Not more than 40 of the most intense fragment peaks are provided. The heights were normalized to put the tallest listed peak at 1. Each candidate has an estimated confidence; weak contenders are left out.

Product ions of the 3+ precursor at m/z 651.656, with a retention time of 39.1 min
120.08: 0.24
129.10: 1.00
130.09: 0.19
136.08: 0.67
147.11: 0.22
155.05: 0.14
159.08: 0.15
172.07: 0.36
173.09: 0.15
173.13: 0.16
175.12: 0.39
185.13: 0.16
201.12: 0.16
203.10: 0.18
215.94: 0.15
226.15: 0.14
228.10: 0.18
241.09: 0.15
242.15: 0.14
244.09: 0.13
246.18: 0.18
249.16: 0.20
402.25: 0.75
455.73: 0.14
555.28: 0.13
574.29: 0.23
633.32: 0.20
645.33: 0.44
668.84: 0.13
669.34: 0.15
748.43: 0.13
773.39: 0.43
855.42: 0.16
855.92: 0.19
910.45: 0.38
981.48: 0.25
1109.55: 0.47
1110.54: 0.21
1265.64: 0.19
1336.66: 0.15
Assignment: NGSSSALAGVGAAHQAGDGGLR, almost certain, 99%
Monoisotopic mass: 1951.9460 Da
Intensity explained: 56%
Backbone bonds with an ion: 11 of 21
Stretches of unproven order: N1-G2, S3-L7, G9-V10, G11-A12, G17-D18, G19-L21
Labelled peaks:
120.08: 0.24 [unknown]
129.10: 1.00 [unknown]
130.09: 0.19 [unknown]
136.08: 0.67 [unknown]
147.11: 0.22 [unknown]
155.05: 0.14 [b(2)-NH3]
159.08: 0.15 [int SA]
172.07: 0.36 [b(2)]
173.09: 0.15 [unknown]
173.13: 0.16 [unknown]
175.12: 0.39 [y(1)]
185.13: 0.16 [int AL]
201.12: 0.16 [unknown]
203.10: 0.18 [unknown]
215.94: 0.15 [unknown]
226.15: 0.14 [unknown]
228.10: 0.18 [unknown]
241.09: 0.15 [b(3)-H2O]
242.15: 0.14 [int LAG]
244.09: 0.13 [int AGD]
246.18: 0.18 [unknown]
249.16: 0.20 [unknown]
402.25: 0.75 [y(4)]
455.73: 0.14 [y(9)(2+)]
555.28: 0.13 [y(12)(2+)]
574.29: 0.23 [y(6)]
633.32: 0.20 [y(14)(2+)]
645.33: 0.44 [y(7)]
668.84: 0.13 [y(15)(2+)]
669.34: 0.15 [y(15)(2+) isotope]
748.43: 0.13 [unknown]
773.39: 0.43 [y(8)]
855.42: 0.16 [unknown]
855.92: 0.19 [unknown]
910.45: 0.38 [y(9)]
981.48: 0.25 [y(10)]
1109.55: 0.47 [y(12)]
1110.54: 0.21 [unknown]
1265.64: 0.19 [y(14)]
1336.66: 0.15 [y(15)]

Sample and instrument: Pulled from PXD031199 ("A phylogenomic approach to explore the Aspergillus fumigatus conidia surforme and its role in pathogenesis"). The sample: material: conidial surface peptides (trypsin shaving); medium: potato dextrose agar. Protease: trypsin. Instrument used: Q Exactive HF.